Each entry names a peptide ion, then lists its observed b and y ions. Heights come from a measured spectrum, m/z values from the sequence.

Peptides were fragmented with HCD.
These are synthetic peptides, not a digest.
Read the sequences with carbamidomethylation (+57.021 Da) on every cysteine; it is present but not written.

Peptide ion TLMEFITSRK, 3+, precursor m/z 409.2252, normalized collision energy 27
506.268[100%] <y8(2+)> / 491.294[70%] <y4> / 751.446[52%] <y6> / 604.378[32%] <y5> / 215.139[23%] <b2> / 880.489[22%] <y7> /
376.227[21%] <y6(2+)> / 562.810[19%] <y9(2+)> / 440.748[16%] <y7(2+)> / 390.246[11%] <y3> / 246.150[4%] <y4(2+)> / 147.113[3%] <y1> /
475.222[3%] <b4> / 622.291[3%] <b5> / 302.692[2%] <y5(2+)> / 346.180[2%] <b3>

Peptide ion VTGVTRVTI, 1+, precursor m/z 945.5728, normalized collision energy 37
614.362[100%] <b6> / 258.145[86%] <b3> / 201.123[57%] <b2> / 357.213[40%] <b4> / 814.478[31%] <b8> / 458.261[17%] <b5> /
488.319[17%] <y4> / 713.430[16%] <b7> / 233.150[14%] <y2> / 589.367[14%] <y5> / 745.457[14%] <y7>

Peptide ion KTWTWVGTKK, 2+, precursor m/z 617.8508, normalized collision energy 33
1005.552[100%] <y8> / 1106.599[94%] <y9> / 819.472[65%] <y7> / 433.277[47%] <y4> / 718.425[41%] <y6> / 532.345[37%] <y5> /
230.150[31%] <b2> / 147.113[29%] <y1> / 1088.589[24%] <b9> / 275.208[18%] <y2> / 376.255[12%] <y3> / 703.356[10%] <b5> /
960.494[10%] <b8> / 553.803[8%] <y9(2+)> / 802.425[8%] <b6> / 859.446[8%] <b7> / 416.229[4%] <b3> / 503.279[4%] <y8(2+)> /
517.277[4%] <b4> / 544.798[4%] <b9(2+)>